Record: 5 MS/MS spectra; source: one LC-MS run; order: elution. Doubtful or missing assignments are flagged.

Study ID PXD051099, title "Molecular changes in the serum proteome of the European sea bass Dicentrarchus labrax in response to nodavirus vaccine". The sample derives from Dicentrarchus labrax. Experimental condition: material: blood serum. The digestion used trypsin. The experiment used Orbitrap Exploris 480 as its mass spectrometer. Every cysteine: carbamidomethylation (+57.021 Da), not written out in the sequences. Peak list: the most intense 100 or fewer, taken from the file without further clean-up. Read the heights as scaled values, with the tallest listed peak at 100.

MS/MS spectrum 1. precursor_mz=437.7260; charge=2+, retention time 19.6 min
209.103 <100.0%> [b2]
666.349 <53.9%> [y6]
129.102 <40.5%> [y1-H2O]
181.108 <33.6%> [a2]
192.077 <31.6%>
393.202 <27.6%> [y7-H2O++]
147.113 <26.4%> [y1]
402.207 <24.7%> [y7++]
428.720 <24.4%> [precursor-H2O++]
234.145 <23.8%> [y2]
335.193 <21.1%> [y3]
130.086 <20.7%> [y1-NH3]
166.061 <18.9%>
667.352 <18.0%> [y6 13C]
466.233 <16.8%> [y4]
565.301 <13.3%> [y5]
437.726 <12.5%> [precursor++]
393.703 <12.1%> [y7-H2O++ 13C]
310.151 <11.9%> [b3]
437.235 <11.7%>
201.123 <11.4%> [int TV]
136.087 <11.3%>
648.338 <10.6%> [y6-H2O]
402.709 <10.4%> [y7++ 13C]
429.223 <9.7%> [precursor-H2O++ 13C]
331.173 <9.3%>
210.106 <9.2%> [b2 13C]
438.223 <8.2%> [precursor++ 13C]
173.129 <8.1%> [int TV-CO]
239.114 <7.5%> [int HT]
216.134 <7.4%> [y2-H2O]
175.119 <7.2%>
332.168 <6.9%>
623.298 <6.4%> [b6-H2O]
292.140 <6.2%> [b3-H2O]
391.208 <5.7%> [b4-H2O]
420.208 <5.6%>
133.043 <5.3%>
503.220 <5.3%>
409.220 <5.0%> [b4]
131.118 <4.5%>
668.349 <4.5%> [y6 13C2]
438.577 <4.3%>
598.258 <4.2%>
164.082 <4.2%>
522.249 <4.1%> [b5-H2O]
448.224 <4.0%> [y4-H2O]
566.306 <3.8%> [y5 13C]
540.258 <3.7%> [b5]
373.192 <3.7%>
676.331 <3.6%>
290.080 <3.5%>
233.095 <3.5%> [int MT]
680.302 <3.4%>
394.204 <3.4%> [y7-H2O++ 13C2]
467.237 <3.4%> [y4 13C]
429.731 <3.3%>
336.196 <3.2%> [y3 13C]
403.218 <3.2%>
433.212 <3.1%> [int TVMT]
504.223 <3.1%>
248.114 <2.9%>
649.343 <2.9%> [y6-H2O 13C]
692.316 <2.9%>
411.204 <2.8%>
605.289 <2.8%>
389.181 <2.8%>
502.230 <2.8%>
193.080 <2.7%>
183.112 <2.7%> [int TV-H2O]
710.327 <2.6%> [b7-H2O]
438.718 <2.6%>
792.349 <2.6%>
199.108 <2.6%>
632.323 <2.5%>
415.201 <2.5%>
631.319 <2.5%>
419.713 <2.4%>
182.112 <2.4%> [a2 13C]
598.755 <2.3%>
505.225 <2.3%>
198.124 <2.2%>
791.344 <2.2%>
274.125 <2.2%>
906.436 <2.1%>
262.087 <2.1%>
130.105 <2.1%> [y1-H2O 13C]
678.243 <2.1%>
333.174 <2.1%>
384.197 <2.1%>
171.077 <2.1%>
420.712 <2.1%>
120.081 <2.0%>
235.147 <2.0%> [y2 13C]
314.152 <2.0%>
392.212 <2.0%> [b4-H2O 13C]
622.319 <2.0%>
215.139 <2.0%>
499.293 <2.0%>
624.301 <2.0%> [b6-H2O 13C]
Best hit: AHTVMTSK
Assignment confidence: near certain
Molecular formula: C36H63N11O12S; Calculated mass: 873.4378 Da; Precursor error: -0.4 ppm; Precursor neutral mass: 873.437 Da

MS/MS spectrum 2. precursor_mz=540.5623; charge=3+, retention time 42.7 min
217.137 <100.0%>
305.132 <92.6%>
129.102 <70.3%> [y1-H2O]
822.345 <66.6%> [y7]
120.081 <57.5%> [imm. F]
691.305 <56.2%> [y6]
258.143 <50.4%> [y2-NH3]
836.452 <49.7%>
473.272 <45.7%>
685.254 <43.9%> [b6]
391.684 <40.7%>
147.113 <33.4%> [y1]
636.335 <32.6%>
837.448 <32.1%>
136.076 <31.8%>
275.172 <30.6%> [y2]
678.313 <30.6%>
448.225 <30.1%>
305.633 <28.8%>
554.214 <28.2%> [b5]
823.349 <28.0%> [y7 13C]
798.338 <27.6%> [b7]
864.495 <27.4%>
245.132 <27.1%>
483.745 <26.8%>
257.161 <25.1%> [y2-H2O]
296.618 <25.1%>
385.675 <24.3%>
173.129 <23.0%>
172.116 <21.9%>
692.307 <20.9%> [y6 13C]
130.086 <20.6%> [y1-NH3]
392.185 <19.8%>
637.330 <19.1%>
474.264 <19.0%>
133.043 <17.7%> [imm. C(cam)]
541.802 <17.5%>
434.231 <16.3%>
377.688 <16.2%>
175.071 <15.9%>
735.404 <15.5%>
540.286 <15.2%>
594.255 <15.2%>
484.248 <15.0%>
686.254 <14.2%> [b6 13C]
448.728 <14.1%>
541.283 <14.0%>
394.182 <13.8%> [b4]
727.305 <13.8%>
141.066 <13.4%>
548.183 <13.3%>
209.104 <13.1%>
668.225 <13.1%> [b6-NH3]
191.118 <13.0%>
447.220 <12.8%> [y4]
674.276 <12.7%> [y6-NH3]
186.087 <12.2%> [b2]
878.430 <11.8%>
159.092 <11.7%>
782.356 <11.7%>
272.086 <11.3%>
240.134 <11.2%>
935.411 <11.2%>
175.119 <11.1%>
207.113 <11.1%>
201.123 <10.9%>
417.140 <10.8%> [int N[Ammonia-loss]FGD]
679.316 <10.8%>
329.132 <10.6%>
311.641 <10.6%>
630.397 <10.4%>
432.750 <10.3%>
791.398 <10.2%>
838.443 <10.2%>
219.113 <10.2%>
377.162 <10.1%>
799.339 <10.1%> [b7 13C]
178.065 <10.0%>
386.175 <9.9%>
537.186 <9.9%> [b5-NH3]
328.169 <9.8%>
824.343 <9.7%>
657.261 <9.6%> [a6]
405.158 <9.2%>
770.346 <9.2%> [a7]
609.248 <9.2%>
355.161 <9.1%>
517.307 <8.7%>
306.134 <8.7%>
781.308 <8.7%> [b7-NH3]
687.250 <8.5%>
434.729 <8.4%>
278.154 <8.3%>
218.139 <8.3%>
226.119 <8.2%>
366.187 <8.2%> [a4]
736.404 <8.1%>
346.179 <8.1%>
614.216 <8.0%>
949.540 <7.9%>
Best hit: ANAHCMLMN[Ammonia-loss]FGDQK
Assignment confidence: likely
Precursor neutral mass: 1618.665 Da

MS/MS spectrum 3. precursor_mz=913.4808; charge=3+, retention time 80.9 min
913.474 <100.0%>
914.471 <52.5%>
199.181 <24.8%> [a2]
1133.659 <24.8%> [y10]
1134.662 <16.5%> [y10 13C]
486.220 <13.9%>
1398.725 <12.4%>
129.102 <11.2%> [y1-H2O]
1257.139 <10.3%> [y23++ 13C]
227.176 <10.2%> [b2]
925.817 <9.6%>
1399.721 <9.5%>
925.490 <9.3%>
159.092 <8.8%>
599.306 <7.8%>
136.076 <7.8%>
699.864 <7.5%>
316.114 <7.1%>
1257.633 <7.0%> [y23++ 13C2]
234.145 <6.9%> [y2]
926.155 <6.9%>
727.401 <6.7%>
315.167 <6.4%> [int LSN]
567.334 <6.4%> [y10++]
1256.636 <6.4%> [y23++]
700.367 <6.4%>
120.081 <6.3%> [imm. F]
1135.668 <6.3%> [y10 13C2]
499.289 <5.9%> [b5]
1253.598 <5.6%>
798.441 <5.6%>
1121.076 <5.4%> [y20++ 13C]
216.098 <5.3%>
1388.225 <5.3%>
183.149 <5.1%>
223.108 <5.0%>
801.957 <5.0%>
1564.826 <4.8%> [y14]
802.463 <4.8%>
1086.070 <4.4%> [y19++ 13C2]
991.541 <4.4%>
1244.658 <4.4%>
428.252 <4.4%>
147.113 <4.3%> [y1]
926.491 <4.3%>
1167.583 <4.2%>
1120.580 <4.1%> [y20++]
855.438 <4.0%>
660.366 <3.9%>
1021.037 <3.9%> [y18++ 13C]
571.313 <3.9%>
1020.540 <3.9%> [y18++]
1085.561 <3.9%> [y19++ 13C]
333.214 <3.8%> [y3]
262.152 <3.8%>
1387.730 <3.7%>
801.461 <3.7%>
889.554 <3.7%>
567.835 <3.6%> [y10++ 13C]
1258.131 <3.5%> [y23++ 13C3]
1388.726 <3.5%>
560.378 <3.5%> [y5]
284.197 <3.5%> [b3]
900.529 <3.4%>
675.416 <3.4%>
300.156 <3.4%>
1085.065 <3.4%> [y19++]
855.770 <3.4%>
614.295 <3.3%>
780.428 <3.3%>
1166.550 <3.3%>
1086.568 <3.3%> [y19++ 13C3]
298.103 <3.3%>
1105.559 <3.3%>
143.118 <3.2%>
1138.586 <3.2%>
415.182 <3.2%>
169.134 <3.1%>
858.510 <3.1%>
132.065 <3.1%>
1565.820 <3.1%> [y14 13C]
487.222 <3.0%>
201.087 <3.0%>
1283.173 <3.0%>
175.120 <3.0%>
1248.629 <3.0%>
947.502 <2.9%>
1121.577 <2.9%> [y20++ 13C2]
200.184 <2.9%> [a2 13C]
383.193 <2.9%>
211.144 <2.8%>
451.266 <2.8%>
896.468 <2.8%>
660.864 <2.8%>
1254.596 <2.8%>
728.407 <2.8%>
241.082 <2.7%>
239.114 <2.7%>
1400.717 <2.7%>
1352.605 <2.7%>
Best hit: LLGSQAEFSQLSNTQ[Deamidated]PFTIDKVVSK
Assignment confidence: near certain
Molecular formula: C122H196N30O41; Calculated mass: 2737.4174 Da; Precursor error: +1.1 ppm; Precursor neutral mass: 2737.421 Da

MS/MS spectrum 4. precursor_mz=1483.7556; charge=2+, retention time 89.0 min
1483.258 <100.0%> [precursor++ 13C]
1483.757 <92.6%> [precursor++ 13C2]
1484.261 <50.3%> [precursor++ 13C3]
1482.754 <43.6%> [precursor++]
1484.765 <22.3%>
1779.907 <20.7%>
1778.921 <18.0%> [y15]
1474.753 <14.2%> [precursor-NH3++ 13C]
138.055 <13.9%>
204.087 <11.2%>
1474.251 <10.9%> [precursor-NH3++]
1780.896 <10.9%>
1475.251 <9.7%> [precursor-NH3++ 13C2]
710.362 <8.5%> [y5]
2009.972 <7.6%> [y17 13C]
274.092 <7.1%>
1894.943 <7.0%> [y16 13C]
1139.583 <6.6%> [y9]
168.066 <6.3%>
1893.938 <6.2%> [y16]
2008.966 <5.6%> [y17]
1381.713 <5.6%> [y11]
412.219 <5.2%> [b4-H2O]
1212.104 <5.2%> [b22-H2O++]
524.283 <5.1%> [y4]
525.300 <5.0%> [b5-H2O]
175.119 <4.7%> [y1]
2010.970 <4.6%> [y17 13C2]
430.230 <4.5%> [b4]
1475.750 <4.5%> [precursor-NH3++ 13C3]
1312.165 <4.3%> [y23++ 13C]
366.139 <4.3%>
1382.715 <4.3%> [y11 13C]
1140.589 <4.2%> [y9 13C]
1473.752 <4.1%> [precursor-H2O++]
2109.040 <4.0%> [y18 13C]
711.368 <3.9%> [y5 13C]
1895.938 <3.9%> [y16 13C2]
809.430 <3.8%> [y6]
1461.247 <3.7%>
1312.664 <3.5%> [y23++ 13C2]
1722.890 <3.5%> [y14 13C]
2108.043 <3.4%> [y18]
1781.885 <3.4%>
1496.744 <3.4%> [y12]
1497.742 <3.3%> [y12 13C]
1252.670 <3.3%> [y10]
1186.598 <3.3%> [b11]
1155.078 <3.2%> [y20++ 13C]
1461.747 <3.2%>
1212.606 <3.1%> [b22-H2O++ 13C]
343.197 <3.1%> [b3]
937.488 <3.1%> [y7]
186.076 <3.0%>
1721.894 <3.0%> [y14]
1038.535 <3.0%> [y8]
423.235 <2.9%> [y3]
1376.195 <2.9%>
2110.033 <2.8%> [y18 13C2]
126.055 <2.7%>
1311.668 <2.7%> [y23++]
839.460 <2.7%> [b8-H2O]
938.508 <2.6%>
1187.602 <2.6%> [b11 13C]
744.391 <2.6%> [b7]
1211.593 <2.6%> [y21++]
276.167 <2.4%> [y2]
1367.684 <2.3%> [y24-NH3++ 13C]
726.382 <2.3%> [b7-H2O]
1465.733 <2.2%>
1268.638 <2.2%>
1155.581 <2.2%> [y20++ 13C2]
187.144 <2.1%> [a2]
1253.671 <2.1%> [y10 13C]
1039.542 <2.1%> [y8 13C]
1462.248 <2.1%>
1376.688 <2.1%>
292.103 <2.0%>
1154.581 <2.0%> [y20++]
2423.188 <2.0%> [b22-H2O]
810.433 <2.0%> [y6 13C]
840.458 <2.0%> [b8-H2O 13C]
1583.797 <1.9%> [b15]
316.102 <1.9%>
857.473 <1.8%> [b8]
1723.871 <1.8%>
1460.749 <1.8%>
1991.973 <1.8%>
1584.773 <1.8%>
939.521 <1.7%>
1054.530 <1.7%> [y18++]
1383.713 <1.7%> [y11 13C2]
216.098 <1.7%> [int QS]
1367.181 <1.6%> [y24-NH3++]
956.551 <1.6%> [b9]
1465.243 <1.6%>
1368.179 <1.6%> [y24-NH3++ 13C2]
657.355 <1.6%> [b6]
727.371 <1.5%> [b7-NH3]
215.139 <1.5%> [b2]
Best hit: TLQSINSLVDDGPKDEITTQVWTFTR with an M+2 precursor
Assignment confidence: near certain
Molecular formula: C130H206N34O45; Calculated mass: 2963.4876 Da; Precursor neutral mass: 2965.497 Da (M+2 peak)

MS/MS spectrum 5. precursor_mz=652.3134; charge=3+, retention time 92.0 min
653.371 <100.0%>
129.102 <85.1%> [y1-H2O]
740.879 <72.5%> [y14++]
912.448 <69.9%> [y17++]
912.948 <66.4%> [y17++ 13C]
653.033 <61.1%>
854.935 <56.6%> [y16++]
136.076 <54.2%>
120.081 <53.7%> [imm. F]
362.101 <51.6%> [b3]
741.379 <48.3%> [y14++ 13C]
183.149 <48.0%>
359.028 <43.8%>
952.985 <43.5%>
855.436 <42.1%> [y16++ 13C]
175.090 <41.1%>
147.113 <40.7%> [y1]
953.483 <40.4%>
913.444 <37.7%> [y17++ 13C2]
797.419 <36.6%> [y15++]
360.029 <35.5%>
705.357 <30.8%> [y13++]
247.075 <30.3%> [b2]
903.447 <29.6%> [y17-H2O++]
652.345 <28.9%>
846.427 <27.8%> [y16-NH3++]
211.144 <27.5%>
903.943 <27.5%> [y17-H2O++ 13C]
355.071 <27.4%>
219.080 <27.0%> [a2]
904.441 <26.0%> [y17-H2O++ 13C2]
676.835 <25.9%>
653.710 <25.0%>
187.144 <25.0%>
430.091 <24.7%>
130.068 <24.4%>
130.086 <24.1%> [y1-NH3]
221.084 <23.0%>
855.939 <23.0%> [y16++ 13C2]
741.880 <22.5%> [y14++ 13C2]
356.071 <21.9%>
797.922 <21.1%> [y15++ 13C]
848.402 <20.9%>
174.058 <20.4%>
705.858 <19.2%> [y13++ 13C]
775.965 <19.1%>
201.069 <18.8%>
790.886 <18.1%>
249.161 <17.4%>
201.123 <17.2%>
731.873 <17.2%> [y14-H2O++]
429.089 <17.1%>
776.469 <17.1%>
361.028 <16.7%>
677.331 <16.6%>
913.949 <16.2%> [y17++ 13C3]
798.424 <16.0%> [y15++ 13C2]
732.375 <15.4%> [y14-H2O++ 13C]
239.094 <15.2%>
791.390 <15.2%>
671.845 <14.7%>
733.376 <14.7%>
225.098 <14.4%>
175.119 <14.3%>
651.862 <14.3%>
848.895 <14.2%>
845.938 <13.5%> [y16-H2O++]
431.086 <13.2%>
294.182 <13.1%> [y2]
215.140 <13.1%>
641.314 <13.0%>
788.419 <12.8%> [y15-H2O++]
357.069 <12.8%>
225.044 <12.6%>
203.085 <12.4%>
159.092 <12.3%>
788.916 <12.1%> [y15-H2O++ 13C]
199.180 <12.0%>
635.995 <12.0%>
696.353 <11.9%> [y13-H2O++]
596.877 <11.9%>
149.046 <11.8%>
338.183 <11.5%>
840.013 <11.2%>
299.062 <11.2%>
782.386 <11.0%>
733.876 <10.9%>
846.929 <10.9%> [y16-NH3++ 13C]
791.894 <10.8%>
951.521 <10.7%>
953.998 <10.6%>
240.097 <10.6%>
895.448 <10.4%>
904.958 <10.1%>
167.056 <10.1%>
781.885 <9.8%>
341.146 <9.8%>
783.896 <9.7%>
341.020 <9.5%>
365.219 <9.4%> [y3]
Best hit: MDDLAGGLISLSELHAFK, carrying a calcium ion in place of two protons (+37.947 Da) at an undetermined site
Assignment confidence: very likely
Precursor neutral mass: 1953.918 Da